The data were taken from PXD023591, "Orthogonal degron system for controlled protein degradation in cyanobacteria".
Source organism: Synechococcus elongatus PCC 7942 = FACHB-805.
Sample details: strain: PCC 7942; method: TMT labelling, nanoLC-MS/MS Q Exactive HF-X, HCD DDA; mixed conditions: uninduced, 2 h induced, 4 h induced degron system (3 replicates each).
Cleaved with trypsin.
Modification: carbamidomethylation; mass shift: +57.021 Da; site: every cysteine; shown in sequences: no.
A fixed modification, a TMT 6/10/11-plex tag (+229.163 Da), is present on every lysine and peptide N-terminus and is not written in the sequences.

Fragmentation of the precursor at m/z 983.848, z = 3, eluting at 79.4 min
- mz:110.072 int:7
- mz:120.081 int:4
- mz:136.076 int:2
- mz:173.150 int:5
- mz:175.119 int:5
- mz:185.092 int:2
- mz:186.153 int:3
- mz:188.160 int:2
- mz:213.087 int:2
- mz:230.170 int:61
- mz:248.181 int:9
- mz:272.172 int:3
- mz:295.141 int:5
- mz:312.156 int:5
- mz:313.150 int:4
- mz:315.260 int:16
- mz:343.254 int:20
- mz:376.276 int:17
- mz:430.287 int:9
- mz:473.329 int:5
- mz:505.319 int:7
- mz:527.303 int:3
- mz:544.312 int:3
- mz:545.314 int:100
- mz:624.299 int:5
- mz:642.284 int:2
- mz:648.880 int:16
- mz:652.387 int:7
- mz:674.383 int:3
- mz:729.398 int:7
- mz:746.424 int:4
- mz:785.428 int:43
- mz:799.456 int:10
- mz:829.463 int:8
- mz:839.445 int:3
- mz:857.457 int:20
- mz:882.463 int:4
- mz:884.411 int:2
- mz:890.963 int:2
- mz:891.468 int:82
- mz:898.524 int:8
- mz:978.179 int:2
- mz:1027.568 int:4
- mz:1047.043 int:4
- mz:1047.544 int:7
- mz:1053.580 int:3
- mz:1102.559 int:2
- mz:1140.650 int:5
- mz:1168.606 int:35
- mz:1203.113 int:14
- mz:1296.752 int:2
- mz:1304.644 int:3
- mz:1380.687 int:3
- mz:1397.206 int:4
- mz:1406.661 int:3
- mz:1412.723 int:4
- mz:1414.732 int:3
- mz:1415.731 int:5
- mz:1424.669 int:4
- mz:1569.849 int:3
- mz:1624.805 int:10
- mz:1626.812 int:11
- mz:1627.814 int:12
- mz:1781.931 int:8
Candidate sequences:
#1 ISDPSQPVDPDTGDRLEVFFEK | 99%
Monoisotopic mass: 2948.5173 Da | Explained intensity: 83%
Fragment matches: b3+ = 545.314, y13++ = 891.468, cleaved tag = 230.170, y11++ = 785.428, b9+ = 1168.606, b6+ = 857.457, b1+ = 343.254, y1+ = 376.276, a1+ = 315.260, y8++ = 648.880, y19++ = 1203.113, y4+ = 799.456, b2+ = 430.287, y5+ = 898.524, a6+ = 829.463, y13+ = 1781.931, y3+ = 652.387, y16++ iso1 = 1047.544, b5+ = 729.398, y2+ = 505.319, int PVD = 312.156, int PSQ-H2O = 295.141, y7+ = 1140.650, int PSQPVD = 624.299, int PSQ = 313.150, y6+ = 1027.568, y16++ = 1047.043, y13-H2O++ = 882.463, imm F = 120.081, b11+ = 1380.687, b8+ = 1053.580, b6-H2O+ = 839.445, b3-H2O+ = 527.303, y11+ = 1569.849, y17-NH3++ = 1102.559, int PS = 185.092, parent-NH3+++ = 978.179, y8+ = 1296.752, int DP = 213.087, int PDTGDR = 642.284